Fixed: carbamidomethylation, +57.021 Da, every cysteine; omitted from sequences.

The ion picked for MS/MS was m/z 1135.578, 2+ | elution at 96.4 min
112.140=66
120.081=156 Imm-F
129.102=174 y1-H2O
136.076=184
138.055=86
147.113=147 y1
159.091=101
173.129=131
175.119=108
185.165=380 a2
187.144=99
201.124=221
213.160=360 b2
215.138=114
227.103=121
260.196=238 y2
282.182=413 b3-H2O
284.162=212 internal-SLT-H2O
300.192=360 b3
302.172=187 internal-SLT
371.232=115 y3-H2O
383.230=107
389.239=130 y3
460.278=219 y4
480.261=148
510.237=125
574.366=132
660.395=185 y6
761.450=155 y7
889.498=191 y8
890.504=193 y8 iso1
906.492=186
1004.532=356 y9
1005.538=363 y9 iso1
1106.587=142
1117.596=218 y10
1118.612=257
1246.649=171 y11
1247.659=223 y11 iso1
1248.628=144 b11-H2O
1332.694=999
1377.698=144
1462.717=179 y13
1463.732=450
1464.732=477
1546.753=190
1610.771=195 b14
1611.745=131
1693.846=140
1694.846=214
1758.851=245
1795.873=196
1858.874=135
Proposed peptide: VISLTFM[+15.9949]SEELDQTSLAELK (almost certain, 99%)
Intensity explained: 50%
Species: Toxoplasma gondii
Observed mass: 2269.141 Da
Residues whose order the peaks leave open: V1-I2, L4-M7, S8-E9, S15-L16

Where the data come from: Derived from Toxoplasma gondii ME49. Experimental condition: strain: ME49; extract: in-gel tryptic digest. Digestion of the proteins employed trypsin. The mass spectrometer used for acquisition was Orbitrap Eclipse.